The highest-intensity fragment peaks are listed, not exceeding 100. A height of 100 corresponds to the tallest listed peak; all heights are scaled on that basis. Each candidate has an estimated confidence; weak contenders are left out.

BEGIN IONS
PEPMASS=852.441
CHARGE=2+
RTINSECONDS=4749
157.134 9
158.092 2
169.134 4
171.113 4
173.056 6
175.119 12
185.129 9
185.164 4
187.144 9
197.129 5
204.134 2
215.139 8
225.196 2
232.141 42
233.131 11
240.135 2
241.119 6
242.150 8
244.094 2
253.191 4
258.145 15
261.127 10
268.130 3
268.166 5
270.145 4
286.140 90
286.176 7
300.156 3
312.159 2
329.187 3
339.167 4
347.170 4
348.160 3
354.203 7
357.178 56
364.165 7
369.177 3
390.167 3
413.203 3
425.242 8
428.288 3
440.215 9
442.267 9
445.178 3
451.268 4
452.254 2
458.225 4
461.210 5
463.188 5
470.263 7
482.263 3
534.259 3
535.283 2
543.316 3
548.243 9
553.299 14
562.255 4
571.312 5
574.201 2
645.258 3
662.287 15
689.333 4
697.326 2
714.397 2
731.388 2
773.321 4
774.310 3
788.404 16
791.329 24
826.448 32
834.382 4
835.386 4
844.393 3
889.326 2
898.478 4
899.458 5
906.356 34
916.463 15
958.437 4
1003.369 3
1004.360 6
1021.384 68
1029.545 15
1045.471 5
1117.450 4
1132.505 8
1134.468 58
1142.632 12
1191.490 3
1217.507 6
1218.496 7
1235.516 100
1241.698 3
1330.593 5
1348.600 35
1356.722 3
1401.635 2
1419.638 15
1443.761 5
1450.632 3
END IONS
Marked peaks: 175.119 is y1 +R | 731.388 is y7 | 788.404 is y8 +G | 1029.545 is y10 +LQ | 1142.632 is y11 +L | 1241.698 is y12 +V | 1356.722 is y13 +D | 1443.761 is y14 +S | 261.127 is b2 +M[Oxidation]L | 348.160 is b3 +S | 463.188 is b4 +D | 562.255 is b5 +V | 158.092 is y1-NH3 | 197.129 is b2-CH4SO | 445.178 is b4-H2O | 898.478 is b8-H2O | 899.458 is b8-NH3 | 233.131 is a2 | 534.259 is a5
Leading candidate: M[Oxidation]LSDVLLQGGNSQVAR
Confidence: 0.90
Explained intensity: 12%
Backbone bonds with an ion: 8 of 15
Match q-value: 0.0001
Order taken from the database: M1-L2, L7-Q8, G10-A15
Probable second peptide in the scan: DGLALTLDDENSNDGR (2+), giving 173.056 is b2 | 232.141 is y2 | 286.140 is b3 | 347.170 is y3 | 357.178 is b4 | 461.210 is y4 | 470.263 is b5 | 548.243 is y5 | 571.312 is b6 | 662.287 is y6 | 791.329 is y7 | 906.356 is y8 | 1021.384 is y9 | 1134.468 is y10 | 1235.516 is y11 | 1348.600 is y12 | 1419.638 is y13

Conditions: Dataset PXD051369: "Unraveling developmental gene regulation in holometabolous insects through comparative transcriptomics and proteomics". Organism of origin: Bombyx mori. The sample: material: whole animal; time: egg, freshly laid (white); stage: egg. Digested with trypsin. Instrument used: Orbitrap Exploris 480. Fragmentation used: HCD.